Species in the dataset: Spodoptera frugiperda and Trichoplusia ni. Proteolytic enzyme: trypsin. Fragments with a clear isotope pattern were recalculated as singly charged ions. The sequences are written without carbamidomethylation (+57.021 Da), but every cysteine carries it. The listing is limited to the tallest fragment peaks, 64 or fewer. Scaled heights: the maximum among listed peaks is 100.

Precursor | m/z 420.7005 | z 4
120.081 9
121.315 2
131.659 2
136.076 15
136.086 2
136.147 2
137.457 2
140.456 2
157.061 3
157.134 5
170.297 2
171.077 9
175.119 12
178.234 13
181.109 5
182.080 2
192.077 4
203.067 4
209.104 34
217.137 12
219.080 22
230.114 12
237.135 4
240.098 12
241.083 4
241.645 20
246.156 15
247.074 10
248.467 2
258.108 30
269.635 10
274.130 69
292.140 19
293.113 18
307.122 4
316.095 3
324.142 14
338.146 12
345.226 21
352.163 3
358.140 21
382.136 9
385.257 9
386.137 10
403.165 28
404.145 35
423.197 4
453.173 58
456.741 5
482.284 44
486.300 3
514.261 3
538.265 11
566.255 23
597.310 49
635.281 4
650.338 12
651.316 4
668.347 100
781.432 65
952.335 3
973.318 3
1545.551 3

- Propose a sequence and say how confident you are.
  1. AHEDLSDMLADHVAR, very high

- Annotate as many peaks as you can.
  - y6, 668.347
- y7, 781.432
- b4, 453.173
- y5, 597.310
- y4, 482.284
- b2, 209.104
- b5, 566.255
- int. DM-CO, 219.080
- y3, 345.226
- y4 2+, 241.645
- y2, 246.156
- y6-H2O, 650.338
- y1, 175.119
- b3, 338.146
- a5, 538.265
- int. DM, 247.074
- int. HED, 382.136
- y8 2+, 456.741
- a2, 181.109
- y6-NH3, 651.316
- b6-H2O, 635.281
- int. SD, 203.067
- int. ADHV, 423.197
- int. HV, 237.135
- int. DHV, 352.163

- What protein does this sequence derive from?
  Splicing factor 3B subunit 2 (LOC118275614, A0A9R0DE32, Spodoptera frugiperda), residues 833 to 847; it is shared, with other genes numbering 2.

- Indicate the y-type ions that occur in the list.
  y1, y2, y3, y4, y5, y6, y7 and y8.